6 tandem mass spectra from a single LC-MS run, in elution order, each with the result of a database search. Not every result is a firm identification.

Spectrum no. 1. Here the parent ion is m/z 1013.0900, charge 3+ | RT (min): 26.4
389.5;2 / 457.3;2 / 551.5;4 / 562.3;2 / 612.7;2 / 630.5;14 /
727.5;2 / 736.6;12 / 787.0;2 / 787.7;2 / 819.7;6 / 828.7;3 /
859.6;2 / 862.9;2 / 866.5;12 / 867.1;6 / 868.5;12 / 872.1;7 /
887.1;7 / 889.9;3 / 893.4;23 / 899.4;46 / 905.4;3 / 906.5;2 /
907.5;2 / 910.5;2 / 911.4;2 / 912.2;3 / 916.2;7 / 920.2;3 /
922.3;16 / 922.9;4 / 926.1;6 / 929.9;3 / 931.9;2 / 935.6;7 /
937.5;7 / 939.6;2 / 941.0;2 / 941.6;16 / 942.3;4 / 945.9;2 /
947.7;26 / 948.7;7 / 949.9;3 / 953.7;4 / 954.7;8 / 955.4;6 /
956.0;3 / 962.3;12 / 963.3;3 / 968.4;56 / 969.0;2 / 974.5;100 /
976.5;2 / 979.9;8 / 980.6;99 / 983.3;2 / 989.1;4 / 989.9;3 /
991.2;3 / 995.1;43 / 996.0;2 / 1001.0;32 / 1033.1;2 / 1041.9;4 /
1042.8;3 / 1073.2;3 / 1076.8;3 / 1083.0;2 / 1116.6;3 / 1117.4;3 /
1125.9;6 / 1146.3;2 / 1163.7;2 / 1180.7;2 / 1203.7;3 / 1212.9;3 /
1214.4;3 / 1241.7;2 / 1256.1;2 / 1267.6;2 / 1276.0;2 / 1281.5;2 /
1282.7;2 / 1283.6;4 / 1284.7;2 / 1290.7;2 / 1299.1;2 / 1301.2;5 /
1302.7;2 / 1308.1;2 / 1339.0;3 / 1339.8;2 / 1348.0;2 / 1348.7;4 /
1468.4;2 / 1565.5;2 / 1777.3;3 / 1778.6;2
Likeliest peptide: SSS[+79.9663]PSSSSSPSRSPS[+79.9663]PDSAASRPQSSPGSK picked at isotope +1
Posterior probability: 30%
Close rivals: SSS[+79.9663]PSSSSSPSRS[+79.9663]PSPDSAASRPQSSPGSK picked at isotope +1 (prob. 15%); S[+79.9663]SSPSSSSSPSRSPS[+79.9663]PDSAASRPQSSPGSK picked at isotope +1 (prob. 10%); SS[+79.9663]SPSSSSSPSRSPS[+79.9663]PDSAASRPQSSPGSK picked at isotope +1 (prob. 10%)
Localization is not certain.
Measured neutral mass: 3036.248 Da (M+1 peak)
Annotated peaks (top candidate): 630.5 -> y13²⁺ | 736.6 -> y15²⁺ | 868.5 -> y17²⁺ | 912.2 -> y18²⁺ | 899.4 -> y27³⁺ | 1214.4 -> b12 | 968.4 -> b19²⁺ | 941.0 -> y19-H3PO4²⁺ | 1033.1 -> y21-H3PO4²⁺ | 866.5 -> y27-H3PO4³⁺ | 922.3 -> y28-H3PO4³⁺ | 1283.6 -> b13-H2O | 995.1 -> b20-H2O²⁺ | 893.4 -> y27-H2O³⁺ or y27-NH3³⁺ | 980.6 -> p-H3PO4³⁺ | 1284.7 -> b13-H2O M+1

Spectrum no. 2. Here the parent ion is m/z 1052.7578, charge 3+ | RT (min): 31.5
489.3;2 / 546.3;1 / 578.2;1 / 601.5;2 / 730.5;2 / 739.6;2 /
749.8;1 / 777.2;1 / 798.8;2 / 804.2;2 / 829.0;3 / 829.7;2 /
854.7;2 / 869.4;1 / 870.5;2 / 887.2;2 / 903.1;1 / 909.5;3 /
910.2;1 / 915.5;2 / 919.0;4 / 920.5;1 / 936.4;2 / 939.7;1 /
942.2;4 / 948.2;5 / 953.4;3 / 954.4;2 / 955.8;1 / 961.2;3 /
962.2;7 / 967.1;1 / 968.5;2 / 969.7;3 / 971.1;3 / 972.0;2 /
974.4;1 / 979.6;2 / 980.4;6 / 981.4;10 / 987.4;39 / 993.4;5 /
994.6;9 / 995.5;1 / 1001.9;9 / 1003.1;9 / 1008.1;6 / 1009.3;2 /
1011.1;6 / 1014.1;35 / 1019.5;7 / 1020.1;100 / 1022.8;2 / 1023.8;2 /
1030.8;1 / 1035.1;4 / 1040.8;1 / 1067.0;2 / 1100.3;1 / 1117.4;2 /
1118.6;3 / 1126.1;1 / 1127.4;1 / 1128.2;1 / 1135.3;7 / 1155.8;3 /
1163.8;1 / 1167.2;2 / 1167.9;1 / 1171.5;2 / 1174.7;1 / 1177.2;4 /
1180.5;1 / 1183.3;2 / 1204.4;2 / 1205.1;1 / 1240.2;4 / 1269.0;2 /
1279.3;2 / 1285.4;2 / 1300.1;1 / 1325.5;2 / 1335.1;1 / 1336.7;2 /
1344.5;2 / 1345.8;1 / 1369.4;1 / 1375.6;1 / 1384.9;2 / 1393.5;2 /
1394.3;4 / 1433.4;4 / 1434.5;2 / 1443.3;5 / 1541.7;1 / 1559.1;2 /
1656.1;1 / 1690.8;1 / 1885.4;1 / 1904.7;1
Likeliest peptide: TDDSQEKTDDS[+79.9663]QETQDS[+79.9663]QKVELSEPR picked at isotope +1
Posterior probability: 65%
Close rivals: TDDSQEKTDDS[+79.9663]QET[+79.9663]QDSQKVELSEPR picked at isotope +1 (prob. 25%)
Localization is not certain.
Protein: DNA replication licensing factor MCM3 (Mcm3, P25206)
Measured neutral mass: 3155.252 Da (M+1 peak)
Annotated peaks (top candidate): 601.5 -> y5 | 730.5 -> y6 | 1011.1 -> y16²⁺ | 942.2 -> y23³⁺ | 1135.3 -> b10 | 994.6 -> b25³⁺ | 1001.9 -> y16-H2O²⁺ | 1019.5 -> y17-H3PO4²⁺ | 1325.5 -> b22-H2O²⁺ | 1393.5 -> b24-H3PO4²⁺ | 1020.1 -> p-H3PO4³⁺

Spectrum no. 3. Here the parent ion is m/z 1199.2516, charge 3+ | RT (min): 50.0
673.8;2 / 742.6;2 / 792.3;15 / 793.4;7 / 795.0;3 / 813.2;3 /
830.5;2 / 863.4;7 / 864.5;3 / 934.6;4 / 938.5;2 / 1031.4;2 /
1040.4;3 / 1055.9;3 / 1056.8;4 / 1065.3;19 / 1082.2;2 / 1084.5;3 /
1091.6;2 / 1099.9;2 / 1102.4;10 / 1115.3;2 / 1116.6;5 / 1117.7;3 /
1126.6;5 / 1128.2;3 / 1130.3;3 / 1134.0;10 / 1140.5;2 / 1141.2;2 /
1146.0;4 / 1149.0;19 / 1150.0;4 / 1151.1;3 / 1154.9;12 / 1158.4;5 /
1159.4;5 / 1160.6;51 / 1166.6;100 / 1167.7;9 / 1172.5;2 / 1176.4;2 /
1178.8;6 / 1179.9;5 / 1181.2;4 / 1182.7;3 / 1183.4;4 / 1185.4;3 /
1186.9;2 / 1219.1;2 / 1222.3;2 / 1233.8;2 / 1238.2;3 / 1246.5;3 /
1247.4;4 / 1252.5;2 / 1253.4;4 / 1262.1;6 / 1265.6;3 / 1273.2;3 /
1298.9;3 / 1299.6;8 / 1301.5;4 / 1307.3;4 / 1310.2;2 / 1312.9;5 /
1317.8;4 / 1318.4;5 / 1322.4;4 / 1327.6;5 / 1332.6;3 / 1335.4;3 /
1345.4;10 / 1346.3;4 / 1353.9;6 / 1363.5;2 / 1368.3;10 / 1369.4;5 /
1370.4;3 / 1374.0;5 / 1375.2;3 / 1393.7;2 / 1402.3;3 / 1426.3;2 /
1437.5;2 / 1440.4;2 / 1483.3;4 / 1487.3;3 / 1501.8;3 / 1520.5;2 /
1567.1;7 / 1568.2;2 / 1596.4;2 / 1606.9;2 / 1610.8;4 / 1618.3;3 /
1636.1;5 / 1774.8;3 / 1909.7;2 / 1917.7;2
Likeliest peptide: AHSS[+79.9663]PASLQLGAVS[+79.9663]PGTLTASGVVSGPAAAPAAQHLR picked at isotope +1
Posterior probability: 55%
Close rivals: AHSSPAS[+79.9663]LQLGAVS[+79.9663]PGTLTASGVVSGPAAAPAAQHLR picked at isotope +1 (prob. 15%); AHS[+79.9663]SPASLQLGAVS[+79.9663]PGTLTASGVVSGPAAAPAAQHLR picked at isotope +1 (prob. 15%)
Localization is not certain.
Protein: Transcriptional coactivator YAP1 (Yap1, P46938)
Measured neutral mass: 3594.733 Da (M+1 peak)
Annotated peaks (top candidate): 792.3 -> y7 | 863.4 -> y8 | 1159.4 -> y12 | 1345.4 -> y14 | 1501.8 -> y16 | 830.5 -> y18²⁺ | 1065.3 -> y23²⁺ | 1262.1 -> y27²⁺ | 1299.6 -> b13 | 1327.6 -> y14-H2O | 813.2 -> b8-H2O | 1031.4 -> b11-H3PO4 | 1183.4 -> b12-NH3 | 1368.3 -> b14-H3PO4 | 1317.8 -> b29-H3PO4²⁺ | 1102.4 -> y11 or b12-H3PO4 | 1149.0 -> y25-H3PO4²⁺ or y24²⁺ | 1166.6 -> p-H3PO4³⁺ | 793.4 -> y7 M+1 | 864.5 -> y8 M+1 | 1346.3 -> y14 M+1 | 1369.4 -> b14-H3PO4 M+1

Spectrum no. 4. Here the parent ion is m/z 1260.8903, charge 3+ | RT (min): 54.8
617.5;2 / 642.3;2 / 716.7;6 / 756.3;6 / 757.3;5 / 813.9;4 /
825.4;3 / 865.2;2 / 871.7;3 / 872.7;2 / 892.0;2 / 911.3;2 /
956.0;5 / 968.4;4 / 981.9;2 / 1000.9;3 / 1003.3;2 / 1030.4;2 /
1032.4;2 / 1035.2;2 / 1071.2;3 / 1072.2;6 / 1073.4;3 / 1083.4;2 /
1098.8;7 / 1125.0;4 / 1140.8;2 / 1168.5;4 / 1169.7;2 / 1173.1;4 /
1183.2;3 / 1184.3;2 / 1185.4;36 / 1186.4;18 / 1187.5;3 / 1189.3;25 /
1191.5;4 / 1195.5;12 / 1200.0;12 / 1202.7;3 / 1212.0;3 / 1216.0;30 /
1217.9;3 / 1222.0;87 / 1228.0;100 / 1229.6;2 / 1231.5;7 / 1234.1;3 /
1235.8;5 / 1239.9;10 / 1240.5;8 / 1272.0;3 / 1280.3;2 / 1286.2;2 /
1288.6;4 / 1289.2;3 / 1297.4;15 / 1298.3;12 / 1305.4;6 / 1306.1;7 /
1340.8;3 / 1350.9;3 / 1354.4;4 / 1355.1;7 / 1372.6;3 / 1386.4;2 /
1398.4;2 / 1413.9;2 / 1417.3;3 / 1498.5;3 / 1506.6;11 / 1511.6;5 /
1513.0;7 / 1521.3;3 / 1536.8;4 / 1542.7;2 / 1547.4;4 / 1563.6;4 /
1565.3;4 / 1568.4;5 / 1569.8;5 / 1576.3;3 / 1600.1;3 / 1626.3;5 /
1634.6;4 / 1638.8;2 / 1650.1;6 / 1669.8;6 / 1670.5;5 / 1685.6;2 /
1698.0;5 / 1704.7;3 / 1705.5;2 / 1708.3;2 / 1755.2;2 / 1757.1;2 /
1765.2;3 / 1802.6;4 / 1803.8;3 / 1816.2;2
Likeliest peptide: HNLFEDN[+0.9840]MALPSES[+79.9663]VSSLTDLKTAMGSNQAS[+79.9663]PAR picked at isotope +1
Posterior probability: 45%
Close rivals: HN[+0.9840]LFEDNMALPSES[+79.9663]VSSLTDLKTAMGSNQAS[+79.9663]PAR picked at isotope +1 (prob. 25%); HNLFEDNMALPSES[+79.9663]VSSLTDLKTAMGSNQAS[+79.9663]PAR picked at isotope +2 (prob. 5%)
The 1 Da shift has two readings: isotope or deamidation.
Measured neutral mass: 3779.649 Da (M+1 peak)
Annotated peaks (top candidate): 1511.6 -> y14 | 1708.3 -> y31²⁺ | 1200.0 -> y23-H3PO4²⁺ | 1239.9 -> y23-H2O²⁺ | 1670.5 -> b31-H3PO4²⁺ | 1297.4 -> y24²⁺ or b23-H2O²⁺ | 1228.0 -> p-H3PO4³⁺

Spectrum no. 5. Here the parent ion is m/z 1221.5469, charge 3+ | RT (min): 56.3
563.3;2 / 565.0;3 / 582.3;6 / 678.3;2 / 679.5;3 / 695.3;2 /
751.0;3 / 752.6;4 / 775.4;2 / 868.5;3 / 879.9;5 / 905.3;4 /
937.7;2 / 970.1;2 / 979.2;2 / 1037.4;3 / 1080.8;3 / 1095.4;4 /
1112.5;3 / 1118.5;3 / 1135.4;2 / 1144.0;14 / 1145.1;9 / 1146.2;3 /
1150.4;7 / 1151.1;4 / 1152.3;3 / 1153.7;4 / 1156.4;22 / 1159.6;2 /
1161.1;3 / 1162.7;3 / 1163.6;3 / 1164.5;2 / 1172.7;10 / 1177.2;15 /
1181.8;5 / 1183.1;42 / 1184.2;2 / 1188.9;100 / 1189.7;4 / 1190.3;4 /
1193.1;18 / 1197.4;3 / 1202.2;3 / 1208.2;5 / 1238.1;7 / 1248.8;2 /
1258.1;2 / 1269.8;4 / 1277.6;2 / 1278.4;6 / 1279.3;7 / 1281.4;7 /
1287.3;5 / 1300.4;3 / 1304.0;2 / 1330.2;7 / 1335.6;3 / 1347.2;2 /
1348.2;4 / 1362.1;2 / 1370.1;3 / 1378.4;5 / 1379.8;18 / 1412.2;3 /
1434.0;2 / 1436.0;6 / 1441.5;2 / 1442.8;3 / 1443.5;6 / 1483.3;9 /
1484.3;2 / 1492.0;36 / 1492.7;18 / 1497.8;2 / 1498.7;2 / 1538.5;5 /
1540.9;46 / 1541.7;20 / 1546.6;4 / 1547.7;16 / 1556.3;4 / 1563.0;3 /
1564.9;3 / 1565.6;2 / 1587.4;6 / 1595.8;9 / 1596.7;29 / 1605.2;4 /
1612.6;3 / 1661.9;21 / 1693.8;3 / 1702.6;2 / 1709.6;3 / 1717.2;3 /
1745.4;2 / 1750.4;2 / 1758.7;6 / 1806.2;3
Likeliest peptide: NPEIQPLLSLGDY[+79.9663]ST[+79.9663]DEEEDEFLDKQ[+0.9840]HVIK
Posterior probability: 70%
Close rivals: NPEIQPLLSLGDYS[+79.9663]T[+79.9663]DEEEDEFLDKQHVIK picked at isotope +1 (prob. 10%); NPEIQPLLSLGDY[+79.9663]S[+79.9663]TDEEEDEFLDKQHVIK picked at isotope +1 (prob. 5%)
Protein: Zinc finger B-box domain-containing protein 1 (Zbbx, Q0P5X5)
Measured neutral mass: 3661.619 Da
Annotated peaks (top candidate): 868.5 -> y7 | 1379.8 -> y22²⁺ | 1540.9 -> y25²⁺ | 1605.2 -> y26²⁺ | 1661.9 -> y27²⁺ | 582.3 -> b5 | 1162.7 -> b11 | 1758.7 -> b29²⁺ | 1202.2 -> y19-H3PO4²⁺ | 1556.3 -> y26-H3PO4²⁺ | 775.4 -> b7-NH3 | 1492.7 -> y24²⁺ or a13 | 1188.9 -> p-H3PO4³⁺

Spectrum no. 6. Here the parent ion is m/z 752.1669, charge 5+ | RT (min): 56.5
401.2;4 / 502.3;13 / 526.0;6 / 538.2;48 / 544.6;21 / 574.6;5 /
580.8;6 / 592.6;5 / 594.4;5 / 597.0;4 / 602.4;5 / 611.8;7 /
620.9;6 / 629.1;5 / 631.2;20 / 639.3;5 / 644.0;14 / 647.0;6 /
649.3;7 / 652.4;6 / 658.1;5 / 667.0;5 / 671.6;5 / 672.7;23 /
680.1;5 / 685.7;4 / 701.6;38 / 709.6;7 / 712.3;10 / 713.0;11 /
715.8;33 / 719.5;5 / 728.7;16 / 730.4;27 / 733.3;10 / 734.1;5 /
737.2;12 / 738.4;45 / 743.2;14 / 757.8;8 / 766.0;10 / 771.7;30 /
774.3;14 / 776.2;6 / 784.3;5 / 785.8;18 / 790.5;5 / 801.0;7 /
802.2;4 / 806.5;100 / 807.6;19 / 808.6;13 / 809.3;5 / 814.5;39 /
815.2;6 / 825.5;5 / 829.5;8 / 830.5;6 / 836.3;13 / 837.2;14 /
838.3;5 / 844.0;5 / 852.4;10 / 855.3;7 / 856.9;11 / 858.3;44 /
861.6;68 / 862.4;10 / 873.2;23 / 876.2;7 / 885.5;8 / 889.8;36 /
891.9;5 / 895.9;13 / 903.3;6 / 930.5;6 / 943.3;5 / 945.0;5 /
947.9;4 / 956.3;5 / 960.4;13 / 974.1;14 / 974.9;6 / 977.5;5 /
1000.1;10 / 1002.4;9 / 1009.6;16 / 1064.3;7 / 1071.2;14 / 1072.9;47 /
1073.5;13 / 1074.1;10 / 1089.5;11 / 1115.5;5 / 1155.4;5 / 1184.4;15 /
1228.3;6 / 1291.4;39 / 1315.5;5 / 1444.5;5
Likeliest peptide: SLLPNSSQDELMEVEKSEQPLSQVLPSLS[+79.9663]PEHK picked at isotope +1
Posterior probability: 55%
Close rivals: SLLPNSSQDELMEVEKSEQPLSQVLPS[+79.9663]LSPEHK picked at isotope +1 (prob. 15%); SLLPNSSQDELMEVEKSEQPLS[+79.9663]QVLPSLSPEHK picked at isotope +1 (prob. 5%)
Localization is not certain.
Measured neutral mass: 3755.798 Da (M+1 peak)
Annotated peaks (top candidate): 790.5 -> y6 | 701.6 -> y12²⁺ | 806.5 -> y14²⁺ | 738.4 -> y19³⁺ | 771.7 -> y20³⁺ | 814.5 -> y21³⁺ | 858.3 -> y22³⁺ | 895.9 -> y23³⁺ | 1184.4 -> b11 | 1315.5 -> b12 | 1444.5 -> b13 | 1072.9 -> b19²⁺ | 652.4 -> y12-H3PO4²⁺ | 1000.1 -> b18-H2O²⁺ | 757.8 -> y13²⁺ or y14-H3PO4²⁺

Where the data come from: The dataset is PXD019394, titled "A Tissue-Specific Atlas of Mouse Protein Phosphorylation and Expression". Sample origin: Mus musculus. The peptides result from digestion with trypsin. Recorded with CID fragmentation (instrument: LTQ Orbitrap). Low-resolution MS/MS; allow 0.5 m/z on fragment masses.